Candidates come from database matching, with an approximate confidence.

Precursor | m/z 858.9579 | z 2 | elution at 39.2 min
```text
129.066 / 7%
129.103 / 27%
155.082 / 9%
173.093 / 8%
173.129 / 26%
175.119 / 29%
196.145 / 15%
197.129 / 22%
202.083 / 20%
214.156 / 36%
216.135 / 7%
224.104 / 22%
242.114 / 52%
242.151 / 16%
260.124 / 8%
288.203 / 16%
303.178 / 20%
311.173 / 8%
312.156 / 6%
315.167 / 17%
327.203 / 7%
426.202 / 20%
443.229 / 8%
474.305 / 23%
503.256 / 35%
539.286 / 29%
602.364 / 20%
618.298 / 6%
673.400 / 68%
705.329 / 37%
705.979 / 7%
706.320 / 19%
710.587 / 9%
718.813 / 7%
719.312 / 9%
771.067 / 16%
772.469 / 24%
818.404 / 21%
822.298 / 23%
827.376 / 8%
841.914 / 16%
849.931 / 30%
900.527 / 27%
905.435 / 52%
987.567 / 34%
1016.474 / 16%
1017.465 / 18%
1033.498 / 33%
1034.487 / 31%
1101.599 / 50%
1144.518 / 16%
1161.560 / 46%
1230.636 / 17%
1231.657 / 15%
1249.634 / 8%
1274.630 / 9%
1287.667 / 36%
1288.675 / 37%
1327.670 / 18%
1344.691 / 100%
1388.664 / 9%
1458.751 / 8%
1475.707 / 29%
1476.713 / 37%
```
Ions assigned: y1 = 175.119, y2 = 288.203, y4 = 474.305, y5 = 602.364, y6 = 673.400, y7 = 772.469, y8 = 900.527, y9 = 987.567, y10 = 1101.599, y11 = 1230.636, y12 = 1287.667, y13 = 1344.691, b2 = 173.093, b3 = 260.124, y13-NH3 = 1327.670, b2-H2O = 155.082, b3-H2O = 242.114, SQV internal = 315.167, y12 13C = 1288.675
Suggested sequence: ATSIGGENSQVAQSVLR, near certain
Modifications: none; Chemical formula: C70H121N23O27; Matched intensity: 41%; Backbone bonds with an ion: 14 of 16; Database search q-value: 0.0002; From protein: Proteasome subunit alpha type-4 (psmA4, P34119); Position in protein: 162-178; Stretches of unproven order: A1-T2, S14-V15
Probable second peptide in the scan: QISNLQQSISDAEQR, charge 2, m/z 858.94; its peaks: b2 = 242.151, y2 = 303.178, b4 = 443.229, y4 = 503.256, y7 = 818.404, y8 = 905.435, y9 = 1033.498, y11 = 1274.630, y13 = 1475.707

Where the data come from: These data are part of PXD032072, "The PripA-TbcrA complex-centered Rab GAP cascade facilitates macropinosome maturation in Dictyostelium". The analysed material came from Dictyostelium discoideum. The peptides result from digestion with trypsin. Instrument: Q Exactive; fragmentation: HCD.